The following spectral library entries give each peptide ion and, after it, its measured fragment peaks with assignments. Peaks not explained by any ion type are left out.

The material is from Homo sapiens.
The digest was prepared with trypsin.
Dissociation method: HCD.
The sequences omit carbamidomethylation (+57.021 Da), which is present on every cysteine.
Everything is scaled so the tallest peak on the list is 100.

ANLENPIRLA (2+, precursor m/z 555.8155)
(102.055 4) = imm. E
(158.092 6) = a2
(169.060 20) = b2-NH3
(186.087 100) = b2
(200.139 7) = internal NL-CO
(203.138 4) = y2
(215.139 10) = internal LE-CO
(228.134 7) = internal NL
(243.133 13) = internal LE
(244.093 3) = internal EN
(271.176 6) = a3
(282.144 6) = b3-NH3
(285.191 5) = y5^2
(299.171 25) = b3
(325.187 7) = internal NPI
(342.213 3) = y6^2
(357.176 9) = internal NLE
(359.239 16) = y3
(367.245 6) = internal PIR
(400.217 3) = a4
(411.186 7) = b4-NH3
(428.213 5) = b4
(446.239 3) = b8-NH3^2
(454.754 2) = b8^2
(472.324 5) = y4
(481.287 5) = internal NPIR
(525.226 4) = b5-NH3
(542.256 3) = b5
(552.345 3) = y5-NH3
(569.376 96) = y5
(666.397 6) = y6-NH3
(683.419 92) = y6
(794.454 6) = y7-H2O
(812.461 65) = y7
(925.545 31) = y8
Estimated probability: 99%

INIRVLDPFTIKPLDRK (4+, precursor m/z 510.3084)
(120.081 14) = imm. F
(129.102 67) = y1-H2O
(200.139 5) = a2
(211.107 5) = b2-NH3
(217.133 12) = internal PF-CO
(228.134 11) = b2
(242.186 6) = internal IK
(245.128 9) = internal PF
(303.213 11) = y2
(314.691 15) = y5^2
(328.162 6) = internal PFT-H2O
(346.175 11) = internal PFT
(378.739 13) = y6^2
(405.579 15) = y10^3
(412.752 5) = b7^2
(435.280 3) = y7^2
(476.800 3) = y8-H2O^2
(484.288 4) = internal RVLD
(485.804 21) = y8^2
(497.319 6) = b4
(531.325 5) = y4
(534.811 4) = b9^2
(559.339 19) = y9^2
(566.672 3) = y14^3
(579.362 4) = b5-NH3
(596.388 10) = b5
(598.860 13) = y10-H2O^2
(604.370 13) = y15^3
(604.702 17) = y15^3 iso1
(607.865 60) = y10^2
(610.366 5) = y5-H2O
(628.376 100) = y5
(642.381 42) = y16^3
(665.379 6) = y11^2
(709.472 3) = b6
(756.471 22) = y6
(807.470 6) = b7-NH3
(824.496 30) = b7
(869.554 11) = y7
(970.601 11) = y8
(1169.665 7) = b10
Estimated probability: 99%

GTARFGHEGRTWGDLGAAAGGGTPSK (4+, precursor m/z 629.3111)
(110.071 5) = imm. H
(115.087 12) = internal AA-CO
(120.081 6) = imm. F
(129.066 8) = internal GA
(129.102 18) = y1-H2O
(130.086 5) = y1-NH3
(143.081 13) = internal AA
(147.112 14) = y1
(200.102 5) = internal GAA
(234.145 6) = y2
(313.187 7) = y3-H2O
(331.197 51) = y3
(337.676 6) = y8^2
(489.264 4) = y5
(510.239 33) = b14^3
(546.287 22) = y6
(547.933 9) = b15^3
(566.940 52) = b16^3
(585.299 10) = y7-H2O
(590.620 14) = b17^3
(590.953 17) = b17^3 iso1
(603.309 94) = y7
(614.296 4) = b18^3
(656.331 5) = y8-H2O
(674.345 45) = y8
(727.367 5) = b7
(745.376 27) = y9
(756.346 5) = b14-NH3^2
(764.854 72) = b14^2
(816.417 5) = y10
(821.392 7) = b15^2
(840.896 7) = b16-H2O^2
(849.906 100) = b16^2
(856.401 5) = b8
(873.445 5) = y11
(876.914 5) = b17-NH3^2
(885.424 72) = b17^2
(920.944 39) = b18^2
Estimated probability: 99%

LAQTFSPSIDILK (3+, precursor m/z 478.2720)
(101.071 22) = imm. Q
(120.081 100) = imm. F
(129.102 25) = y1-H2O
(130.086 19) = y1-NH3
(147.113 34) = y1
(157.097 17) = internal SP-CO
(157.133 38) = a2
(167.081 6) = internal SP-H2O
(173.128 7) = internal SI-CO
(185.092 27) = internal SP
(185.128 25) = b2
(200.103 16) = internal AQ
(201.123 14) = internal SI
(212.102 20) = internal QT-H2O
(221.128 14) = internal TF-CO
(229.117 11) = internal ID
(230.113 13) = internal QT
(235.107 7) = internal FS
(249.123 13) = internal TF
(260.196 26) = y2
(283.139 14) = internal AQT-H2O
(301.150 9) = internal AQT
(313.186 20) = b3
(316.150 18) = internal SID
(318.144 6) = internal TFS-H2O
(336.154 9) = internal TFS
(342.201 10) = internal IDI
(373.280 20) = y3
(393.241 66) = y7^2
(396.225 17) = b4-H2O
(413.202 41) = internal PSID
(414.239 21) = b4
(429.234 10) = internal SIDI
(488.307 27) = y4
(526.287 23) = internal PSIDI
(543.293 10) = b5-H2O
(561.301 7) = b5
(601.392 25) = y5
(630.325 6) = b6-H2O
(639.371 6) = internal PSIDIL
(670.415 7) = y6-H2O
(688.423 56) = y6
(767.463 14) = y7-H2O
(785.474 71) = y7
(854.498 6) = y8-H2O
(872.506 13) = y8
Estimated probability: 99%